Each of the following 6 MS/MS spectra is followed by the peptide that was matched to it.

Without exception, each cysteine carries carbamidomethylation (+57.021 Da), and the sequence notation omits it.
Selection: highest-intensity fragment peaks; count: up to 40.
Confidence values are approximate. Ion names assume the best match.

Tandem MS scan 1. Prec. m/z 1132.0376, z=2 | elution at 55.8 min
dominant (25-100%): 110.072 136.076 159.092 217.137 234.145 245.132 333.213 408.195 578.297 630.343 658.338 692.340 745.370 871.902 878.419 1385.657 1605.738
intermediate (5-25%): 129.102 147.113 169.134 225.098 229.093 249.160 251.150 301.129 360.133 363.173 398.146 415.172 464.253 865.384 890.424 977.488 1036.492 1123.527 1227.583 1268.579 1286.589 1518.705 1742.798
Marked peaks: 110.072 -> imm H | 129.102 -> y1-H2O | 136.076 -> imm Y | 147.113 -> y1 | 159.092 -> imm W | 217.137 -> a2 | 225.098 -> internal HS | 229.093 -> internal NN | 234.145 -> y2 | 245.132 -> b2 | 251.150 -> internal IH | 301.129 -> internal WN | 333.213 -> y3 | 360.133 -> internal NNM | 408.195 -> b3 | 415.172 -> internal WNN | 464.253 -> y4 | 578.297 -> y5 | 630.343 -> a5 | 658.338 -> b5 | 692.340 -> y6 | 745.370 -> b6 | 871.902 -> y14(2+) | 878.419 -> y7 | 890.424 -> b7-H2O | 977.488 -> y8 | 1036.492 -> b8 | 1123.527 -> b9 | 1227.583 -> y10 | 1268.579 -> b10-H2O | 1286.589 -> b10 | 1385.657 -> b11 | 1518.705 -> y12 | 1605.738 -> y13 | 1742.798 -> y14
Suggested sequence: LMYIHSYQSYVWNNMVSK
Match confidence: very strong, 99%
Other contenders: -
Explained intensity: 94%
Residues whose order the peaks leave open: L1-M2, Y7-Q8

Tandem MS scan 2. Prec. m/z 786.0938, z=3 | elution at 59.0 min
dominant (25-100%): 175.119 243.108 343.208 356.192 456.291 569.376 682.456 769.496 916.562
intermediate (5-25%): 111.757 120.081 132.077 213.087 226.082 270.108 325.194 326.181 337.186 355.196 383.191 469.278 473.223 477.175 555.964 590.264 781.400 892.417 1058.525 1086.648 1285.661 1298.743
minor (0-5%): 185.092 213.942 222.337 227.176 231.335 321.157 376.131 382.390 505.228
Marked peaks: 120.081 -> imm F | 175.119 -> y1 | 185.092 -> internal PD-CO | 213.087 -> internal PD | 226.082 -> b2-NH3 | 227.176 -> internal LL | 243.108 -> b2 | 270.108 -> internal PDG | 326.181 -> y3-NH3 | 343.208 -> y3 | 356.192 -> b3 | 383.191 -> internal LPDG | 456.291 -> y4 | 469.278 -> b4 | 477.175 -> internal TNNM[Oxidation] | 569.376 -> y5 | 682.456 -> y6 | 769.496 -> y7 | 916.562 -> y8 | 1058.525 -> b9 | 1298.743 -> y12
Suggested sequence: NQLLTNNM[Oxidation]LPDGIFSLLIPAR
Match confidence: very strong, 99%
Other contenders: -
Explained intensity: 83%
Residues whose order the peaks leave open: N1-Q2, T5-L9, P10-I13, P19-A20

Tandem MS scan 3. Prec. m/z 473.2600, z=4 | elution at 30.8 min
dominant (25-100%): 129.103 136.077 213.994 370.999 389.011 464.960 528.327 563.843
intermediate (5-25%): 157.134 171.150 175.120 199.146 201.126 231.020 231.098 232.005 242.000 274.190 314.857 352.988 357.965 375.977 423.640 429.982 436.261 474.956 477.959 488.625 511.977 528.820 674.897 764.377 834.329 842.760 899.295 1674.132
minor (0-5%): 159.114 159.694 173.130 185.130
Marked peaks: 136.077 -> imm Y | 175.120 -> y1 | 274.190 -> y2 | 314.857 -> y8(3+) | 436.261 -> y7(2+) | 528.327 -> y9(2+) | 563.843 -> y10(2+)
Suggested sequence: YNKDGSVAIASKPREVR
Match confidence: strong, 90%
Other contenders: -
Explained intensity: 27%
Residues whose order the peaks leave open: Y1-V7, S11-E15

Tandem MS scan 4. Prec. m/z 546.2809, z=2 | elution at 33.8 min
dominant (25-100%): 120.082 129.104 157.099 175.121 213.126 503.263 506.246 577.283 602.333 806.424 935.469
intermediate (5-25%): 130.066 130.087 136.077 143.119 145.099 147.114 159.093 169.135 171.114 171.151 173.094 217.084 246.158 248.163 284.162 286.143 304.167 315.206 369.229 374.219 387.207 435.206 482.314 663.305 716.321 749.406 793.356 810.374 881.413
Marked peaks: 120.082 -> imm F | 129.104 -> a2 | 157.099 -> b2 | 175.121 -> y1 | 246.158 -> y2 | 286.143 -> b3 | 304.167 -> internal GFV | 374.219 -> y3 | 503.263 -> y4 | 602.333 -> y5 | 749.406 -> y6 | 806.424 -> y7 | 935.469 -> y8
Suggested sequence: GVEGFVEQAR
Match confidence: very strong, 99%
Other contenders: -
Explained intensity: 56%
Residues whose order the peaks leave open: G1-V2

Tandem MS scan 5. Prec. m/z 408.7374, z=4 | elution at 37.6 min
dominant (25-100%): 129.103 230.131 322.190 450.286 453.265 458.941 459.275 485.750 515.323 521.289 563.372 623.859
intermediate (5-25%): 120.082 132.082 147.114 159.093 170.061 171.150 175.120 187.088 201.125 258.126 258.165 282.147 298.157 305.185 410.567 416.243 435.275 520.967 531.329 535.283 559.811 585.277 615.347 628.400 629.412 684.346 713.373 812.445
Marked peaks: 120.082 -> imm F | 129.103 -> y1-H2O | 147.114 -> y1 | 159.093 -> imm W | 230.131 -> a2 | 258.126 -> b2 | 416.243 -> y11(3+) | 450.286 -> y3 | 458.941 -> y12(3+) | 459.275 -> y12(3+) M+1 | 485.750 -> b9(2+) | 520.967 -> y13(3+) | 535.283 -> b10(2+) | 563.372 -> y4 | 615.347 -> y11-NH3(2+) | 623.859 -> y11(2+)
Suggested sequence: AWKADRAGNVIFRK
Match confidence: very strong, 99%
Other contenders: -
Explained intensity: 52%
Residues whose order the peaks leave open: A4-N9, F12-R13

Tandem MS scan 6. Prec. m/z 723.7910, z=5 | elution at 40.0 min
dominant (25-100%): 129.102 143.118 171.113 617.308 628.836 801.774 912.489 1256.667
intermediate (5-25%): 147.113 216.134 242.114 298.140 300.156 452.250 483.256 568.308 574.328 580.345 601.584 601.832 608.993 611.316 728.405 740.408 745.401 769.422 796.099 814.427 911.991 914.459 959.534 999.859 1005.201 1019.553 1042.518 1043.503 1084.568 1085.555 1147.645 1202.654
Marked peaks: 129.102 -> y1-H2O | 143.118 -> a2 | 147.113 -> y1 | 171.113 -> b2 | 216.134 -> internal SK | 242.114 -> internal PSG | 298.140 -> internal PAE | 300.156 -> b3 | 452.250 -> internal PSGPL | 483.256 -> internal PLSNA | 568.308 -> internal PVGN[Deamidated]AK | 580.345 -> internal PSGPLK | 611.316 -> internal PLSNAQ | 617.308 -> y6 | 628.836 -> y12(2+) | 728.405 -> y14(2+) | 740.408 -> y22(3+) | 745.401 -> y7 | 769.422 -> y23(3+) | 801.774 -> y24(3+) | 814.427 -> y16(2+) | 912.489 -> y18(2+) | 959.534 -> y9 | 1005.201 -> y30(3+) | 1084.568 -> b11 | 1256.667 -> y12
Suggested sequence: AVESSKPLSNAQPSGPLKPVGN[Deamidated]AKPAETLKPMGNAK
Match confidence: strong, 90%
Other contenders: -
Explained intensity: 82%
Residues whose order the peaks leave open: A1-V2, S4-K6, P7-A11, G15-K18, P19-V20, G21-N22, A23-K24, P25-E27, T28-L29, P31-A35

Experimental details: The sample material stems from Homo sapiens. The peptides result from digestion with trypsin. Tandem mass spectra were obtained by HCD.